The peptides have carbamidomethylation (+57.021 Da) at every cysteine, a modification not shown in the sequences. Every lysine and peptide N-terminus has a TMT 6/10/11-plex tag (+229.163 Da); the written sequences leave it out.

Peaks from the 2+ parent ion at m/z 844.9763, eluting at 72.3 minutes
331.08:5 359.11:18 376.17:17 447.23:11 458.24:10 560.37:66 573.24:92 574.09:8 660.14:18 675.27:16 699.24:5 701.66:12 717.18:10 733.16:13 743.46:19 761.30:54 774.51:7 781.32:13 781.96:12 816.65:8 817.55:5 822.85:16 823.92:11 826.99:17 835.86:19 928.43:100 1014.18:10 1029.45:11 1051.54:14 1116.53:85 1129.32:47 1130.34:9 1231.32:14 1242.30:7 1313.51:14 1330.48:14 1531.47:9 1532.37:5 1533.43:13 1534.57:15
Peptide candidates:
1. EVDSTPGVDLAK, 0.99
Mods: only the fixed ones
Chemical formula: C68[13C]8H127N15[15N]2O25
Calculated monoisotopic mass: 1687.9398 Da
Taxon: Mus musculus
Observed mass: 1687.938 Da
Cleavage: one end was not made by the enzyme
Interpreted peaks:
m/z 331.08: a1
m/z 359.11: b1
m/z 376.17: y1
m/z 447.23: y2
m/z 458.24: b2
m/z 560.37: y3
m/z 573.24: b3
m/z 574.09: b3 iso1
m/z 660.14: b4
m/z 675.27: y4
m/z 761.30: b5
m/z 774.51: y5
m/z 835.86: precursor-H2O++
m/z 928.43: y7
m/z 1029.45: y8
m/z 1116.53: y9
m/z 1129.32: b9
m/z 1130.34: b9 iso1
m/z 1313.51: b11
m/z 1330.48: y11

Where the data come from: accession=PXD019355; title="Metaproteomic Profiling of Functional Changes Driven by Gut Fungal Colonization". Organism(s): Mus musculus. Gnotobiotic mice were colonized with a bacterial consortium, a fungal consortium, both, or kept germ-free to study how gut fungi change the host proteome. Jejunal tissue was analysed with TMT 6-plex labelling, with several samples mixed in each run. Jejunal tissue lysed by bead-beating, trypsin digested, TMT 6-plex labelled, C18 nanoLC 120 min gradient, Orbitrap Fusion Lumos with MS2 and MS3 (SPS) acquisition. Sample conditions: material: jejunal tissue. Cleavage enzyme: trypsin. Peptides were fragmented with CID and the spectra were recorded on Orbitrap Fusion Lumos. MS2 resolution: low (0.5 m/z tolerance).